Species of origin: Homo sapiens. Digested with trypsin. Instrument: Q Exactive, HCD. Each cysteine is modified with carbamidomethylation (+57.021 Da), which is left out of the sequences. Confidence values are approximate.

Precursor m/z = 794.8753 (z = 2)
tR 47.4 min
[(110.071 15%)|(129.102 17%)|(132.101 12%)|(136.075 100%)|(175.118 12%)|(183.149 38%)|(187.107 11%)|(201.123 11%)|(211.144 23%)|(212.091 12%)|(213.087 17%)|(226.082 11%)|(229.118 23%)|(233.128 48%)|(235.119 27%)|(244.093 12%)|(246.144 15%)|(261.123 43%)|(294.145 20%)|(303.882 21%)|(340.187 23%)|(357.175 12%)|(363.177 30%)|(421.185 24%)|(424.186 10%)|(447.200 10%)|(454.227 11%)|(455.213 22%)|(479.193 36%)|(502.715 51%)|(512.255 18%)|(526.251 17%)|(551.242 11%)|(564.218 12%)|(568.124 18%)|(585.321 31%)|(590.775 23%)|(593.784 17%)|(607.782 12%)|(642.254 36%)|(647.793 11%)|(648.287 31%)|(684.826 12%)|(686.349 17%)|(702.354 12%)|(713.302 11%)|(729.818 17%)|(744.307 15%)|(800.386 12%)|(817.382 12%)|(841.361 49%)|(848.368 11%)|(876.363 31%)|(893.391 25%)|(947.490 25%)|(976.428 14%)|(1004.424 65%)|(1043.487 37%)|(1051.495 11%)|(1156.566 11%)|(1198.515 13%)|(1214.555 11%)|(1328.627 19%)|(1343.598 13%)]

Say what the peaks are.
y1 +L 132.101 | y2 +N 246.144 | y5 +PIE 585.321 | y8 +PHQ 947.490 | y10 +YW[Dioxidation] 1328.627 | b2 +YP 261.123 | b3 +Y 424.186 | b4 +W[Dioxidation] 642.254 | b6 +PH 876.363 | b7 +Q 1004.424 | b7(2+) 502.715 | b8(2+) +P 551.242 | b9 +I 1214.555 | b9(2+) 607.782 | b10 +E 1343.598 | y2-17 229.118 | y3-18 357.175 | a2 233.128 | a6 848.368 | a7 976.428 | PI-28 internal 183.149 | PI internal 211.144 | EN-18 internal 226.082 | PH internal 235.119 | EN internal 244.093 | PIE internal 340.187 | PHQ internal 363.177 | PIEN internal 454.227 | PYW[Dioxidation] internal 479.193 | PHQPIE internal 702.354 | PYW[Dioxidation]PH internal 713.302 | PYW[Dioxidation]PHQ internal 841.361 | imm H 110.071 | imm Y 136.075

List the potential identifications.
YPYW[Dioxidation]PHQPIENL (confidence 90%)

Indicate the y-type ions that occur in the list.
y1, y2, y5, y8 and y10.

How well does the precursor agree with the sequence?
The calculated m/z is 794.8752, so the error is +0.2 ppm.

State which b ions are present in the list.
b2, b3, b4, b6, b7, b8, b9 and b10.